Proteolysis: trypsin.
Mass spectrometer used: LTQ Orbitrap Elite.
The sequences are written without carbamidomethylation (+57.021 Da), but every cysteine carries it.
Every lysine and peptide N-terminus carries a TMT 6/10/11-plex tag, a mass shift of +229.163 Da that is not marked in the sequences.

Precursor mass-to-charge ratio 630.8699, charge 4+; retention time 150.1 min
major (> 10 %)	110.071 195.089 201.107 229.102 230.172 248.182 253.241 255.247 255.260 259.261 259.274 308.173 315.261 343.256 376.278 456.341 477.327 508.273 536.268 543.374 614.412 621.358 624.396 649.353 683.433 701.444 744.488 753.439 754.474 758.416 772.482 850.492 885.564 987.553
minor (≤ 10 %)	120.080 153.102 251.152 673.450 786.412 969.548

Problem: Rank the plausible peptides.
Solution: ILSASALPMLGHLHPEFTK, probability 0.99

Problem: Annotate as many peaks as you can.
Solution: 110.071 immonium H | 120.080 immonium F | 195.089 internal GH | 201.107 internal PM-CO | 229.102 internal PM | 230.172 tag ion | 251.152 internal HL | 308.173 internal LGH | 315.261 a1 | 343.256 b1 | 376.278 y1 | 456.341 b2 | 477.327 y2 | 536.268 internal PMLGH | 543.374 b3 | 614.412 b4 | 624.396 y3 | 649.353 internal PMLGHL | 673.450 a5 | 683.433 b5-H2O | 701.444 b5 | 744.488 a6 | 753.439 y4 | 754.474 b6-H2O | 772.482 b6 | 850.492 y5 | 885.564 b7 | 969.548 y6-H2O | 987.553 y6

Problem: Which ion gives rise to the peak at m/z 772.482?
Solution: mz=772.482; ion=b6; description=the first 6 residues (ILSASA), charge 1+

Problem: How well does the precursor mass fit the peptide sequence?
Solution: The calculated m/z equals 630.8658; accordingly, the error equals +6.5 ppm.